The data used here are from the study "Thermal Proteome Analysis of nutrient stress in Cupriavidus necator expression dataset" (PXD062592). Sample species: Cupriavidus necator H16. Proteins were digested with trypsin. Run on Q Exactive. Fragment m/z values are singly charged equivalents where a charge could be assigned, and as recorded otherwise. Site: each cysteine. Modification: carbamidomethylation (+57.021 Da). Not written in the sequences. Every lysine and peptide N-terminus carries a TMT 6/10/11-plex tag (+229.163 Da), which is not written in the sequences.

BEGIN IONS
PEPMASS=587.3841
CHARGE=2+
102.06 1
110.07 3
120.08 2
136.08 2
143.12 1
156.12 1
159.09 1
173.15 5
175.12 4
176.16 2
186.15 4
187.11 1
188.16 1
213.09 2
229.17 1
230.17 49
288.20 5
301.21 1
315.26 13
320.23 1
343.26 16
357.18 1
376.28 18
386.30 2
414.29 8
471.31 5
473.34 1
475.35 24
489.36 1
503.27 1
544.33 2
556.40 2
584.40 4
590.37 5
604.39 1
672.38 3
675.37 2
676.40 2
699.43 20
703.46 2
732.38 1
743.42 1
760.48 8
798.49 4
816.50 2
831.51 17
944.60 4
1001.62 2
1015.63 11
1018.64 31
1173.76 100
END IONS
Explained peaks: [(376.28, "y1 +K"), (475.35, "y2 +V"), (590.37, "y3 +D"), (703.46, "y4 +L"), (760.48, "y5 +G"), (831.51, "y6 +A"), (343.26, "b1 +I"), (414.29, "b2 +A"), (471.31, "b3 +G"), (584.40, "b4 +L"), (699.43, "b5 +D"), (798.49, "b6 +V"), (315.26, "a1"), (386.30, "a2"), (556.40, "a4"), (1173.76, "p"), (357.18, "internal AGLD"), (230.17, "tag ion")]
Suggested sequence: IAGLDVK
How sure: 99%
Other possibilities: nothing close
Modified residues: only the fixed ones
Precursor mass error: +0.2 ppm
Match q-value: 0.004
Protein: Chaperone protein DnaK (dnaK, Q0K757)
Protein's organism: Cupriavidus necator
Residues whose order the peaks leave open: none